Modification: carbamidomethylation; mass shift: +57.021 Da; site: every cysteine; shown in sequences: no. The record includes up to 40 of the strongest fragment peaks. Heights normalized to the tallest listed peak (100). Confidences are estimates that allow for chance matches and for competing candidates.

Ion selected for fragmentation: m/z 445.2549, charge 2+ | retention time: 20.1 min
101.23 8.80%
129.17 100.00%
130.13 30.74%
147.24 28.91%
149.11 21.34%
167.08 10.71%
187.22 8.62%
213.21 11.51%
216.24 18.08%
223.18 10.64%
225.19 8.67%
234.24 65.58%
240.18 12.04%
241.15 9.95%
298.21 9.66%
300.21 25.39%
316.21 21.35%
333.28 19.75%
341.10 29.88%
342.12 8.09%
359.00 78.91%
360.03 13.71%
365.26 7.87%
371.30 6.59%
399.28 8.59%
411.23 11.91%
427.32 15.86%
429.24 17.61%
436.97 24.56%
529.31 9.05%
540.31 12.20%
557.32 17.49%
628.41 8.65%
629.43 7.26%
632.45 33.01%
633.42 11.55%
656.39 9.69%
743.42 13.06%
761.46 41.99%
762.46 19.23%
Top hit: KEGELVSK
Certainty: 99%
Error: +4.0 ppm
Backbone bonds with an ion: 5 of 7
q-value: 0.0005
Measured neutral mass: 888.495 Da
Matched peaks: {"a1": 101.23, "y1-H2O": 129.17, "y1": 147.24, "y2-H2O": 216.24, "y2": 234.24, "b2-H2O": 240.18, "b3-NH3": 298.21, "y3-NH3": 316.21, "y3": 333.28, "b4-NH3": 427.32, "a5": 529.31, "b5-NH3": 540.31, "b5": 557.32, "a6": 628.41, "y6": 632.45, "y6+i": 633.42, "b6": 656.39, "b7": 743.42, "y7": 761.46, "y7+i": 762.46}

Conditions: Sample organism: Trypanosoma brucei. The sample: strain: procyclic form 29-13; material: mitochondrial extract; extract: streptavidin pulldown of biotinylated proteins; genotype: RESC6-TurboID, RESC14 RNAi. Enzyme used for proteolysis: trypsin. These are HCD spectra acquired on Orbitrap Fusion Lumos. MS2 resolution: low (0.5 m/z tolerance).